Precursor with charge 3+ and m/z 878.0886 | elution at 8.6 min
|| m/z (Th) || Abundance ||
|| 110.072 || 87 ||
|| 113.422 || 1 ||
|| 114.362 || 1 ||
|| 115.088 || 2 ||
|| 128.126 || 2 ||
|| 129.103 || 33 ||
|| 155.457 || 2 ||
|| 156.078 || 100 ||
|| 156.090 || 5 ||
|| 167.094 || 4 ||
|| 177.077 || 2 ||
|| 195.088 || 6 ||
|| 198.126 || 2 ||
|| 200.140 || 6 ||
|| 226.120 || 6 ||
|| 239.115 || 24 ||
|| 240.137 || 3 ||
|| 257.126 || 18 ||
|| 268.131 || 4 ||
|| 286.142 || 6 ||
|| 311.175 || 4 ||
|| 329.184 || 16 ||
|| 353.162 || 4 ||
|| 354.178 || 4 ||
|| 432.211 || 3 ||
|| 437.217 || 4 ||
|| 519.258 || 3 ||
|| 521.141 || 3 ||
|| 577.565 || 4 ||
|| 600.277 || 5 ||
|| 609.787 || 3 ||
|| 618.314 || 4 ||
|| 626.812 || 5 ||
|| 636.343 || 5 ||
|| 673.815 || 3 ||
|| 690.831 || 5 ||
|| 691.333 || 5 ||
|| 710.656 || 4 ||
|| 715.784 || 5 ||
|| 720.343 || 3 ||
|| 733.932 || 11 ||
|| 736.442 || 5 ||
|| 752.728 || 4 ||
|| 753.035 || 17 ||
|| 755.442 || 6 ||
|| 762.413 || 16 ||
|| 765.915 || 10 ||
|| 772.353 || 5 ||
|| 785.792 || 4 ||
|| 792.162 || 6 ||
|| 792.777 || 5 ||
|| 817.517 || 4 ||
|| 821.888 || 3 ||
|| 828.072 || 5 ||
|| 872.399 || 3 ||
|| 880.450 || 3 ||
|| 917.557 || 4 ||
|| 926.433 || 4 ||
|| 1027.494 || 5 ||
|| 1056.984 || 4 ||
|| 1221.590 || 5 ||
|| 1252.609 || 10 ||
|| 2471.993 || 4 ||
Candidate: AKELGHYTHSQPQQTHQTTTTTH, probability 0.90
Modified residues: none
Matched intensity: 62%
Cleavages seen: 9 of 22
Observed mass: 2631.244 Da
Stretches of unproven order: A1-K2, L4-H6, Y7-H9, S10-Q11, P12-Q14, H16-T21
Peak annotations:
110.072,H immonium
156.078,y1
156.090,b3-H2O++
167.094,internal-GH-CO
195.088,internal-GH
198.126,internal-QP-CO
200.140,b2
226.120,internal-QP
239.115,y2-H2O
257.126,y2
311.175,b3-H2O
329.184,b3
354.178,internal-QPQ
432.211,internal-QTTT
437.217,internal-ELGH
519.258,b9++
626.812,b11++
636.343,b6
690.831,y12++
691.333,y12++ isotope
720.343,internal-PQQTHQ
772.353,y7-NH3
872.399,precursor-NH3+++
926.433,y8
1027.494,y9
1252.609,b11

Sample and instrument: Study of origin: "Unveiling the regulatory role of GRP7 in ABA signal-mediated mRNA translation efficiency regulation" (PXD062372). The material is from Arabidopsis thaliana. The peptides result from digestion with trypsin. The spectra were recorded with HCD fragmentation.